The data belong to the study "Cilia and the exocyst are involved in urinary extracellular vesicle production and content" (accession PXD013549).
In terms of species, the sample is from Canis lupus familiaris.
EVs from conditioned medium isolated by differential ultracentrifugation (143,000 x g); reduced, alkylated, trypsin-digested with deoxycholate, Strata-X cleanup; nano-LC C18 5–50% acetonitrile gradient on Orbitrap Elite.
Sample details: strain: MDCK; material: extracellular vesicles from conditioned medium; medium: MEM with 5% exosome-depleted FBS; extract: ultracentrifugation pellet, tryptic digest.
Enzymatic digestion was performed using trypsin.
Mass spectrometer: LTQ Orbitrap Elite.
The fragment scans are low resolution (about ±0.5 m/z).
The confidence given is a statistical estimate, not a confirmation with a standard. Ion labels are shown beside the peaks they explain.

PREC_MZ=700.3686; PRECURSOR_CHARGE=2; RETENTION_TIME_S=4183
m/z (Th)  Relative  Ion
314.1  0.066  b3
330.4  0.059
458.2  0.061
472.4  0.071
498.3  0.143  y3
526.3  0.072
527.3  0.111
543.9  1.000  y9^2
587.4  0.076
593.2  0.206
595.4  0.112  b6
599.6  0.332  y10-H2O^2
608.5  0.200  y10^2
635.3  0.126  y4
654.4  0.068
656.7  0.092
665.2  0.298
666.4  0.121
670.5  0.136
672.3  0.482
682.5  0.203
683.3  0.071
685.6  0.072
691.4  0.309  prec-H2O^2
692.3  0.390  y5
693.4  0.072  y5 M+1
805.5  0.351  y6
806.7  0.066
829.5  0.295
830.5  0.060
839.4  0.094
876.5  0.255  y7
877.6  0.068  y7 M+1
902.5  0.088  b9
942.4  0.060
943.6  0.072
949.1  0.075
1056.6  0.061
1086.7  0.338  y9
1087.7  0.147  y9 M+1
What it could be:
- SPEPLALGHWHR | confident
Molecular formula: C64H94N20O16; Mass error: +5.0 ppm; Matched intensity: 57%; Bonds covered: 7 of 11; Order not shown by the fragments: S1-P2, P4-L5, W10-R12